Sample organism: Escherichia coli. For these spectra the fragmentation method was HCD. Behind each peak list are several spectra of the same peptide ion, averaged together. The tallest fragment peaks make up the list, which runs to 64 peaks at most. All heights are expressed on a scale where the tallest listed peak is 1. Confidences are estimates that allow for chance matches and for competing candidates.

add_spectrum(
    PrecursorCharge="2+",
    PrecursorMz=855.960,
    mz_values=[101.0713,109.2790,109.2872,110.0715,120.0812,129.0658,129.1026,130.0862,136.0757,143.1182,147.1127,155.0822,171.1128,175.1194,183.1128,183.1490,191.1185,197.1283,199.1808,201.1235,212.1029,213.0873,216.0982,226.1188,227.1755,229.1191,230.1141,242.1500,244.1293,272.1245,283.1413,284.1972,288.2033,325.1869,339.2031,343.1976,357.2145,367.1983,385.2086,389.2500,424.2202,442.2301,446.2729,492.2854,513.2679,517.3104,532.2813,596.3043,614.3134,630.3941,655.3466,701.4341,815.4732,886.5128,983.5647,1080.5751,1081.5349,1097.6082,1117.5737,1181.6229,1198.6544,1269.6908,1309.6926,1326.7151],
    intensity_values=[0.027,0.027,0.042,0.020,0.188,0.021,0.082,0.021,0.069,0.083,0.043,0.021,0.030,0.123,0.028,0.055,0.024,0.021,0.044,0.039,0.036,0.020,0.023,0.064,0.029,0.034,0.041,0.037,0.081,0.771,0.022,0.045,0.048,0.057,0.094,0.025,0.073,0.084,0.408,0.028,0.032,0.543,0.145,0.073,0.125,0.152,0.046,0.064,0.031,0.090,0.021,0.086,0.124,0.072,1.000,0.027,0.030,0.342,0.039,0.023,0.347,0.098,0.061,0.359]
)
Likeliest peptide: (carb)-DLLGATNPANALAGTLR 0.99
Intensity explained: 85%
Backbone bonds with an ion: 15 of 16
Taxon: Escherichia coli
Residues whose order the peaks leave open: D1-L2
Labelled peaks: 983.5647 (y10), 272.1245 (b2), 442.2301 (b4), 385.2086 (b3), 1326.7151 (y14), 1198.6544 (y12), 1097.6082 (y11), 517.3104 (y5), 446.2729 (y4), 513.2679 (b5), 815.4732 (y8), 175.1194 (y1), 1269.6908 (y13), 630.3941 (y6), 701.4341 (y7), 367.1983 (b3-H2O), 143.1182 (int(LG-CO)), 244.1293 (a2), 357.2145 (a3), 492.2854 (y10^2), 886.5128 (y9), 596.3043 (b6-H2O), 1309.6926 (y14-NH3), 288.2033 (y2), 284.1972 (int(LLG)), 199.1808 (int(LL-CO)), 230.1141 (int(GAT)), 242.1500 (int(LGA)), 212.1029 (int(NP)), 424.2202 (b4-H2O), 614.3134 (b6), 171.1128 (int(LG)), 1081.5349 (b11), 227.1755 (int(LL)), 389.2500 (y3), 101.0713 (int(GA-CO)), 1080.5751 (y11-NH3), 343.1976 (int(LGAT)), 1181.6229 (y12-NH3), 216.0982 (int(TN)), 283.1413 (int(NPA)), 129.0658 (int(GA)), 655.3466 (y14-NH3^2)